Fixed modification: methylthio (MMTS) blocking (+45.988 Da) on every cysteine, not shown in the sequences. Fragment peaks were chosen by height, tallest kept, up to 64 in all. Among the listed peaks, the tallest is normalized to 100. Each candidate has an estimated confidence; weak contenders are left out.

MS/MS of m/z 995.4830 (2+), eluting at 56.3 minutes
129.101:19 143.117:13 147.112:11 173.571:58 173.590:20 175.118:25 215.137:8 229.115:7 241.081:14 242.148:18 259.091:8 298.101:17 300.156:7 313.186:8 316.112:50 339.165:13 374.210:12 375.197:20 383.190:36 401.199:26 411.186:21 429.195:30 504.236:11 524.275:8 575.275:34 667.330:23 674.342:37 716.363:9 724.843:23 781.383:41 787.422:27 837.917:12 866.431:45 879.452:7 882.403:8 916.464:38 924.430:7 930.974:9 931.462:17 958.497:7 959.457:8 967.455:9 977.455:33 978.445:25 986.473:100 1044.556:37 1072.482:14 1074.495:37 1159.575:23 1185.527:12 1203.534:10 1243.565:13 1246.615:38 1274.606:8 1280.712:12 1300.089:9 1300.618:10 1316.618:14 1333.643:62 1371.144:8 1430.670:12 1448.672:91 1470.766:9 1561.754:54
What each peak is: 175.118 y1; 375.197 y3; 504.236 y4; 575.275 y5; 674.342 y6; 787.422 y7; 916.464 y8; 1044.556 y9; 1159.575 y10; 1246.615 y11; 1333.643 y12; 667.330 y12^2+; 1448.672 y13; 724.843 y13^2+; 1561.754 y14; 781.383 y14^2+; 837.917 y15^2+; 866.431 y16^2+; 259.091 b2; 316.112 b3; 429.195 b4; 1074.495 b10; 1203.534 b11; 1316.618 b12; 1430.670 y13-H2O; 241.081 b2-H2O; 298.101 b3-H2O; 411.186 b4-H2O; 524.275 b5-H2O; 1185.527 b11-H2O; 401.199 a4; 986.473 precursor-H2O^2+; 229.115 internal ID
Call: EEGIIDSSDKEIVAEAER 0.99
Modified residues: none
Elemental formula: C82H136N22O35
Precursor mass error: -1.2 ppm
Protein match: Eukaryotic translation initiation factor 5 (Eif5, P59325)
Organism: Mus musculus
Neutral mass: 1988.951 Da
Stretches of unproven order: A16-E17

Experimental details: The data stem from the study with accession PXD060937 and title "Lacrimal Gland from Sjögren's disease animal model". The sample under study is from Mus musculus. Sample details: material: lacrimal gland; strain: BALB/c; health: healthy control; time: 38 weeks of age; extract: urea lysate, S-Trap tryptic digest. Peptides were generated by digestion with trypsin. Recorded with HCD fragmentation (instrument: Orbitrap Fusion ETD).